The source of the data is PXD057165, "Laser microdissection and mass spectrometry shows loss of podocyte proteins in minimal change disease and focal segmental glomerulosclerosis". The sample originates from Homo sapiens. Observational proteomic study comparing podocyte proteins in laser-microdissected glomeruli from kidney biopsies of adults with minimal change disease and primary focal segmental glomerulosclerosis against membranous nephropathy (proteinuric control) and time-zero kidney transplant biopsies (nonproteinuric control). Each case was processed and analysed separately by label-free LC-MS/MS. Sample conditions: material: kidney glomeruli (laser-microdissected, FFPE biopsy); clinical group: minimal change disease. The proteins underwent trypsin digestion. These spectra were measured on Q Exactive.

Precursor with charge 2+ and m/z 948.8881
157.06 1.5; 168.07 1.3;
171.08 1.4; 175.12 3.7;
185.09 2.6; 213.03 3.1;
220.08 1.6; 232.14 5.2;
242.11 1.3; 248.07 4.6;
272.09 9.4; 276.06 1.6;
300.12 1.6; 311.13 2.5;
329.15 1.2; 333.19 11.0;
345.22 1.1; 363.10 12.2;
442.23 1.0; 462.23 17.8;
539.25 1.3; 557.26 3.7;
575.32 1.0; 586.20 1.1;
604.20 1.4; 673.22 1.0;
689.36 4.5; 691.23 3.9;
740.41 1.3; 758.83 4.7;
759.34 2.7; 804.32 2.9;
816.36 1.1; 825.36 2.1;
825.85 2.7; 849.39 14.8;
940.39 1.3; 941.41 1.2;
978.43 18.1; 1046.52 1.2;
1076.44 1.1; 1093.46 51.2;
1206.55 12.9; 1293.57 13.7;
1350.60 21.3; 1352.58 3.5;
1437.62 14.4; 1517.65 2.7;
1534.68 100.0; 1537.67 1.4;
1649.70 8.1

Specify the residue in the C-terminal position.
Arginine, symbol R.

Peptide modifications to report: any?
Yes, record carbamidomethylation on C2 and carbamidomethylation on C11.

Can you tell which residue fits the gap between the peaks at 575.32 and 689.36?
The gap equals 114.04 and corresponds to asparagine (N), which has a residue mass of 114.04.

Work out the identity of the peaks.
175.12  y1
232.14  y2
333.19  y3
462.23  y4
575.32  y5
689.36  y6
849.39  y7
978.43  y8
1093.46  y9
1206.55  y10
1293.57  y11
1350.60  y12
1437.62  y13
1534.68  y14
1649.70  y15
825.36  y15^2
248.07  b2
363.10  b3
604.20  b6
691.23  b7
804.32  b8
1076.44  y9-17
1517.65  y14-17
758.83  y14-18^2
586.20  b6-18
673.22  b7-18
220.08  a2
185.09  int PS
242.11  int PSG
276.06  int C[Carbamidomethyl]D
300.12  int DPS
329.15  int PSGS
442.23  int PSGSI
557.26  int PSGSID

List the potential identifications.
SC[Carbamidomethyl]DPSGSIDEC[Carbamidomethyl]NIETGR, probability 99%

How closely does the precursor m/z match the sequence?
Computed m/z 948.8886, giving -0.5 ppm error.

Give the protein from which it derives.
Laminin subunit gamma-1 (LAMC1, P11047), residues 446 to 462.

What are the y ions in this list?
y1, y2, y3, y4, y5, y6, y7, y8, y9, y10, y11, y12, y13, y14 and y15.